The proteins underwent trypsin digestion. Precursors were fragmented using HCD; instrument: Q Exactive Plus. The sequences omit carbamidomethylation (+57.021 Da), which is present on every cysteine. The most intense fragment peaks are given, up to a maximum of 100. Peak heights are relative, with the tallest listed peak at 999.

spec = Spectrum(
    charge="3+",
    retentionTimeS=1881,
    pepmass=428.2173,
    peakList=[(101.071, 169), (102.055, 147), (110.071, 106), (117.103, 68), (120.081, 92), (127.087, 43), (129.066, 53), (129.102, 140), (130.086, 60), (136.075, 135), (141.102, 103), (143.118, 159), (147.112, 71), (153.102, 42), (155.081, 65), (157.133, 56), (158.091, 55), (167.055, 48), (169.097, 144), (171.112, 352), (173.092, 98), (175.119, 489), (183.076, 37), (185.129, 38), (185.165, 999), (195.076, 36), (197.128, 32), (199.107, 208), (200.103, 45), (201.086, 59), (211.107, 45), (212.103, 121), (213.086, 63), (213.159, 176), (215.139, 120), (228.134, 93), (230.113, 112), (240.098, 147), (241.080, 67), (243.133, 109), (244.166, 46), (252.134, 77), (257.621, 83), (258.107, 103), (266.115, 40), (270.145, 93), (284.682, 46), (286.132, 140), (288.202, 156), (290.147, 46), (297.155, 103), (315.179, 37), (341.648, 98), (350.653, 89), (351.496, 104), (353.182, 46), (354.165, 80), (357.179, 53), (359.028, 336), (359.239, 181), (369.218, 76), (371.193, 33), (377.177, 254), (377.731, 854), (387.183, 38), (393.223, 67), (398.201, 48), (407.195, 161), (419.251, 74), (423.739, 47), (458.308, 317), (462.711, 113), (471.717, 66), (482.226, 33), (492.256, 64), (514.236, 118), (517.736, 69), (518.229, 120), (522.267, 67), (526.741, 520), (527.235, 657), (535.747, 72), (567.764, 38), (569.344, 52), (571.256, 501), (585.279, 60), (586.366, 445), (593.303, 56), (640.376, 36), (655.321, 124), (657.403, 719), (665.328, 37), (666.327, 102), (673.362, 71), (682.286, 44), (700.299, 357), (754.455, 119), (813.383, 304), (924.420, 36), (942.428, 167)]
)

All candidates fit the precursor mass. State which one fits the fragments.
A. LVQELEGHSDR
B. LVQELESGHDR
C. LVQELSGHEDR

The answer is A. A count of matched b and y ions gives 16 for A, 13 for B and 11 for C.

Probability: 0.99
Interpreted peaks:
Imm-Q	101.071
Imm-E	102.055
Imm-H	110.071
y1-NH3	158.091
y1	175.119
a2	185.165
b2	213.159
y4++	257.621
y5++	286.132
y2	290.147
y6-H2O++	341.648
y6++	350.653
internal-QEL-H2O	353.182
internal-QEL	371.193
y3	377.177
y7++	407.195
y8-H2O++	462.711
y8++	471.717
y4	514.236
y9-H2O++	526.741
y9-NH3++	527.235
y9++	535.747
y5	571.256
y10++	585.279
y6-H2O	682.286
y6	700.299
y7	813.383
y8-H2O	924.420
y8	942.428
Apparently also in the isolation window: TPAQVALR [z=2] - b2 199.107, b3 270.145, y2 288.202, y3 359.239, b4 398.201, y4 458.308, y5 586.366, y6 657.403, y7 754.455